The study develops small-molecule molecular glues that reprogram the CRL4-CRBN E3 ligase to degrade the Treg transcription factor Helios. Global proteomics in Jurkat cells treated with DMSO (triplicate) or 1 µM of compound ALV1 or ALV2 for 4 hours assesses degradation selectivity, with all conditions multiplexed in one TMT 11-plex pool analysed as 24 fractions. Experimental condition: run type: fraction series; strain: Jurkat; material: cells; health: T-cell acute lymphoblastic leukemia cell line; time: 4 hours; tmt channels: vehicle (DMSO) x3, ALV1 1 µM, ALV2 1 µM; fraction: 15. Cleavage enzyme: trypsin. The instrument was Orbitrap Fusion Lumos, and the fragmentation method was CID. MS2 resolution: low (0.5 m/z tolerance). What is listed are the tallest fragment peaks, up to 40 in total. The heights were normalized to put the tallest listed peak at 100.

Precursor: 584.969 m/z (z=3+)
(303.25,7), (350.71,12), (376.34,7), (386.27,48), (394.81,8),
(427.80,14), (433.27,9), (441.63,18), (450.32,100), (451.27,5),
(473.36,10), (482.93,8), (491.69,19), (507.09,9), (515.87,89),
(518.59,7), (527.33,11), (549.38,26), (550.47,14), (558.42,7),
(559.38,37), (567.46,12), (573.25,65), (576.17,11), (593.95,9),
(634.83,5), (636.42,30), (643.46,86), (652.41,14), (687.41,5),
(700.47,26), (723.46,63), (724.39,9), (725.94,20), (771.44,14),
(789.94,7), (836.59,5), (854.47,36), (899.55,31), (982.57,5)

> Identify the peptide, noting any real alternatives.
#1 (tmt)-ENLNAQMSSVFQR (0.99)

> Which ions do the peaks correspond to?
y(2) at 303.25, b(4)^2+ at 350.71, b(5)^2+ at 386.27, y(7)^2+ at 427.80, y(3)-NH3 at 433.27, y(3) at 450.32, y(3) isotope at 451.27, b(2) at 473.36, y(8)-H2O^2+ at 482.93, y(8)^2+ at 491.69, b(7)-H2O^2+ at 507.09, b(7)^2+ at 515.87, y(9)^2+ at 527.33, y(4) at 549.38, a(3) at 558.42, b(8)^2+ at 559.38, b(9)-H2O^2+ at 593.95, y(5) at 636.42, b(10)-H2O^2+ at 643.46, b(10)^2+ at 652.41, b(4) at 700.47, y(6) at 723.46, y(6) isotope at 724.39, b(11)^2+ at 725.94, b(5) at 771.44, b(12)^2+ at 789.94, y(7) at 854.47, b(6) at 899.55, y(8) at 982.57

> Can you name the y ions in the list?
y2, y3, y4, y5, y6, y7, y8 and y9.

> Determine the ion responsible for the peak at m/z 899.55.
The annotation at m/z 899.55 is b(6), which stands for the first 6 residues (ENLNAQ), charge 1+.

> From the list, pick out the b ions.
b2, b4, b5, b6, b7, b8, b10, b11 and b12.

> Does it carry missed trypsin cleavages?
There are none.